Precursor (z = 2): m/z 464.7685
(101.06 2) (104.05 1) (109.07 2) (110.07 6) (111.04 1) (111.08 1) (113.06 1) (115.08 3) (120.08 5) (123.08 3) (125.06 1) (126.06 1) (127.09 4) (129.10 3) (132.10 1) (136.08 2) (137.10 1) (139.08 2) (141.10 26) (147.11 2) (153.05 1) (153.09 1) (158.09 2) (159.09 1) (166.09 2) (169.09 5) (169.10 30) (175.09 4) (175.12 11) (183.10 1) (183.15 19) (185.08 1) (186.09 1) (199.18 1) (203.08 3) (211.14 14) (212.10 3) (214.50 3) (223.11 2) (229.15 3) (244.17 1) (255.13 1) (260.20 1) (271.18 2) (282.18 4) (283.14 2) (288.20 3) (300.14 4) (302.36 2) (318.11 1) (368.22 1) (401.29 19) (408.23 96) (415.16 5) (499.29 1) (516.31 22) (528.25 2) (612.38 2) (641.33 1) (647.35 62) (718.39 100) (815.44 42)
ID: LPAMDLLR (near certain)
Mods: none
Molecular formula: C41H73N11O11S
Mass error: +1.4 ppm
Share of listed intensity explained: 86%
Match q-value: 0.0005
Neutral mass: 927.522 Da
Ions assigned: y6 at 718.39, y7^2+ at 408.23, y5 at 647.35, y7 at 815.44, internal-PA at 169.10, internal-PA-CO at 141.10, y4 at 516.31, y3 at 401.29, a2 at 183.15, b2 at 211.14, y1 at 175.12, internal-PAMD at 415.16, b3 at 282.18, internal-AM-CO at 175.09, internal-PAM at 300.14, y2 at 288.20, internal-AM at 203.08, b5 at 528.25, y2-NH3 at 271.18, y1-NH3 at 158.09, internal-AMD at 318.11, Imm-M at 104.05, y4-NH3 at 499.29, b6 at 641.33

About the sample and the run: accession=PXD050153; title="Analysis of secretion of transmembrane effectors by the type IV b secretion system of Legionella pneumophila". The biological source of the sample is Legionella pneumophila. enzyme=trypsin. The measurements used Q Exactive as the mass spectrometer and HCD for fragmentation.